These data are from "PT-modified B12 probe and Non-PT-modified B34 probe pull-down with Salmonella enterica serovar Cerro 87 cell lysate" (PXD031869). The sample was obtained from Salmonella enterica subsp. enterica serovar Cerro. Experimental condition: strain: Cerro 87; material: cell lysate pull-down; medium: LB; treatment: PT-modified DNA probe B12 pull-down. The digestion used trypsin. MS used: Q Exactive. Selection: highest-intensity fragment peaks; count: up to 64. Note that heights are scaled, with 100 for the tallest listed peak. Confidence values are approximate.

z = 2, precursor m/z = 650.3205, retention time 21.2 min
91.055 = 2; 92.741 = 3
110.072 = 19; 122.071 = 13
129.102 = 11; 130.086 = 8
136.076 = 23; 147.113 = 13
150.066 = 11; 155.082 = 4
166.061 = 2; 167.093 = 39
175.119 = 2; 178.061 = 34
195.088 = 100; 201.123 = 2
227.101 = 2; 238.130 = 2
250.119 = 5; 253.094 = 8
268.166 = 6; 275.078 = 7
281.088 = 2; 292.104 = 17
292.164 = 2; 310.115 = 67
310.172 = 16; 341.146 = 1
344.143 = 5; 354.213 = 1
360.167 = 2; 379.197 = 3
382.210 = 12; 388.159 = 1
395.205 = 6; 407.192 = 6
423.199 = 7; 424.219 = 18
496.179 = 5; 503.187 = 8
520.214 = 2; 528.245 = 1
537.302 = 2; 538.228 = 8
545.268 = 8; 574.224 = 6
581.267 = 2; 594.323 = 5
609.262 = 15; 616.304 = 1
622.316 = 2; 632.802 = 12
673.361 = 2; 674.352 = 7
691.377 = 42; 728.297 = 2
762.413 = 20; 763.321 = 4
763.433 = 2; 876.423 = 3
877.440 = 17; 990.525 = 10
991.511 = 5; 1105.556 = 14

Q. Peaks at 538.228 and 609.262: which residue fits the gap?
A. The two peaks differ by 71.034; this matches alanine (A), residue mass 71.037.

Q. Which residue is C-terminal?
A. Lysine [K].

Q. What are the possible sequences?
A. {"GHDIDAPGLNYK": 0.99}

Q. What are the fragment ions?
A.
195.088: b2
310.115: b3
691.377: y6
167.093: a2
136.076: imm(Y)
762.413: y7
110.072: imm(H)
424.219: y3
877.440: y8
292.104: b3-H2O
609.262: b6
1105.556: y10
147.113: y1
382.210: int(PGLN)
129.102: y1-H2O
990.525: y9
538.228: b5
130.086: y1-NH3
545.268: int(PGLNY)
253.094: int(HD)
423.199: b4
674.352: y6-NH3
407.192: y3-NH3
395.205: a4
268.166: int(PGL)
594.323: y5
344.143: int(DID)
155.082: int(PG)
876.423: b9
520.214: b5-H2O
537.302: y4
581.267: a6
292.164: y2-H2O
341.146: int(DAPG)

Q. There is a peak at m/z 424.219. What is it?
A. That peak, m/z 424.219, is y3: the last 3 residues (NYK), charge 1+.